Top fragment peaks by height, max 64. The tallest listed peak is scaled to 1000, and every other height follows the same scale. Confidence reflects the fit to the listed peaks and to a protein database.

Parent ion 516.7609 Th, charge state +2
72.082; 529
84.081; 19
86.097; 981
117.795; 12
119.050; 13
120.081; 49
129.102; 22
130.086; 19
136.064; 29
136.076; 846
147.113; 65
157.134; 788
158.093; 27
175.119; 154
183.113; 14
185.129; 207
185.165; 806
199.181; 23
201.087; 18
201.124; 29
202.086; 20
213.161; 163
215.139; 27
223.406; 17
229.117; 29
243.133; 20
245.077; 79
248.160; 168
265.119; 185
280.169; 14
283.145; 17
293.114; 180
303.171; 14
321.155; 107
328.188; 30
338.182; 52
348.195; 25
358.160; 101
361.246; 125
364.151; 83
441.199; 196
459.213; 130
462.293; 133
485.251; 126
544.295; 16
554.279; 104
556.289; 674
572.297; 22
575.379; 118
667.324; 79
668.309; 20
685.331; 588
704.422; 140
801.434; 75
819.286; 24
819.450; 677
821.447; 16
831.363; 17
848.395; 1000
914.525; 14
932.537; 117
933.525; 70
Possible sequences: {"ALYEAFYR": 0.99}
Mods: none
Formula: C50H69N11O13
Precursor error: -0.4 ppm
Species: Sordaria macrospora
Observed mass: 1031.507 Da
Stretches of unproven order: A1-L2
Annotated peaks: y6 at 848.395; imm. L/I at 86.097; imm. Y at 136.076; a2 at 157.134; y4 at 556.289; y5 at 685.331; b2 at 185.129; internal YE-28 at 265.119; internal YE at 293.114; y1 at 175.119; y3 at 485.251; y2-17 at 321.155; internal YEA at 364.151; y5-18 at 667.324; y2 at 338.182; imm. F at 120.081; y1-17 at 158.093; b3 at 348.195; y5-17 at 668.309; internal EA at 201.087; y6-17 at 831.363

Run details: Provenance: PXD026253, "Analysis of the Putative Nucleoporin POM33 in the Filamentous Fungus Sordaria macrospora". The sample was taken from Sordaria macrospora. Conditions of this sample: material: mycelium; medium: biomalt maize medium (BMM), liquid; time: 3 days growth; extract: anti-TagRFP-T pulldown, in-gel tryptic digest. The protein sample was treated with trypsin for digestion. Measured on Q Exactive HF. Fragments with a clear isotope pattern were recalculated as singly charged ions.